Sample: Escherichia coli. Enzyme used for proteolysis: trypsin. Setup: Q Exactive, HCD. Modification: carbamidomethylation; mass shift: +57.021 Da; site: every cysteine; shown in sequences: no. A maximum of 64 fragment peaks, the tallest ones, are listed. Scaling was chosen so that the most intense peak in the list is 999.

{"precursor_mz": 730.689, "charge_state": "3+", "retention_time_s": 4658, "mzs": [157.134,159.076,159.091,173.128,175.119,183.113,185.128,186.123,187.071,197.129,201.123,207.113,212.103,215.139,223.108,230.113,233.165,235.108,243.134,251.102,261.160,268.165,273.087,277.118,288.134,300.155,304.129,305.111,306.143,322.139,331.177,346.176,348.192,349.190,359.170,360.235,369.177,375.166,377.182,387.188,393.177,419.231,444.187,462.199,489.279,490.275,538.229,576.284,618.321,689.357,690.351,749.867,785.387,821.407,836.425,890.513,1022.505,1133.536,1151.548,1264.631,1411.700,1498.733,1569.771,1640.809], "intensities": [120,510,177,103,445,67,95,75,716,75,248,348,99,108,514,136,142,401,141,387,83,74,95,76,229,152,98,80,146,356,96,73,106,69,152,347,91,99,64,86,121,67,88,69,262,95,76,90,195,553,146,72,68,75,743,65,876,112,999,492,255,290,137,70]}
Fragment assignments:
mz,ion
175.12,y1
360.24,y3
489.28,y4
618.32,y5
689.36,y6
836.43,y7
1022.51,y8
1151.55,y9
576.28,y9^2+
1264.63,y10
1411.70,y11
1498.73,y12
749.87,y12^2+
1569.77,y13
785.39,y13^2+
1640.81,y14
187.07,b2
300.16,b3
387.19,b4
1133.54,y9-H2O
369.18,b4-H2O
159.08,a2
173.13,int IS-CO
183.11,int IS-H2O
186.12,int GK
201.12,int IS
207.11,int YA-CO
212.10,int AAS-H2O
215.14,int EI-CO
223.11,int SY-CO
230.11,int AAS
233.17,int FI-CO
235.11,int YA
243.13,int EI
251.10,int SY
261.16,int FI
304.13,int SYA-H2O
306.14,int YAA
322.14,int SYA
348.19,int SFI
377.18,int AASF
393.18,int SYAA
419.23,int ASFI
159.09,imm(W)
Best match: GEISYAASFIEWFAEEGKR (high, 99%)
Source protein: Succinate-semialdehyde dehydrogenase [NADP(+)] GabD (gabD, P25526)
Protein's organism: Escherichia coli
Precursor neutral mass: 2189.045 Da
Order taken from the database: G1-E2, G17-K18